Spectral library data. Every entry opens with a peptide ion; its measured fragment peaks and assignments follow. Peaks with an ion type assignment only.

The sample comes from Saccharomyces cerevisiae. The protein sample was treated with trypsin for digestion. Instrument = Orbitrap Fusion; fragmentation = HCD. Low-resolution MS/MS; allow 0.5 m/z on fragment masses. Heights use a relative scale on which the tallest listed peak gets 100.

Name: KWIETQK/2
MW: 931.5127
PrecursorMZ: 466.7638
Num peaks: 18
129.0 100 y1-H2O
147.1 23 y1
159.0 24 Imm-W
257.1 8 y2-H2O
258.1 14 y2-NH3
298.0 22 b2-NH3
376.1 28 y3
377.0 7 y3 iso1
487.2 9 y4-H2O
505.2 17 y4
529.2 8 a4
557.3 7 b4
618.3 52 y5
619.3 13 y5 iso1
640.4 6 b5-H2O
658.2 7 b5
804.3 36 y6
805.5 17 y6 iso1
Match confidence: confident

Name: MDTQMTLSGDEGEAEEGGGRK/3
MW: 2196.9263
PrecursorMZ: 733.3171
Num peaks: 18
147.1 22 y1
247.0 40 b2
330.1 16 b3-H2O
348.1 16 b3
459.1 17 b4-NH3
474.2 22 y5
541.0 13 b10^2
589.2 13 b5-H2O
603.3 25 y6
645.9 100 y13^2
691.2 18 b6-NH3
725.1 31 b14-H2O^2
796.6 97 y16^2
803.3 27 y8 or b7-H2O
862.0 76 y17^2
862.9 83 b16^2
989.4 17 y10
1118.4 14 y11
Match confidence: confident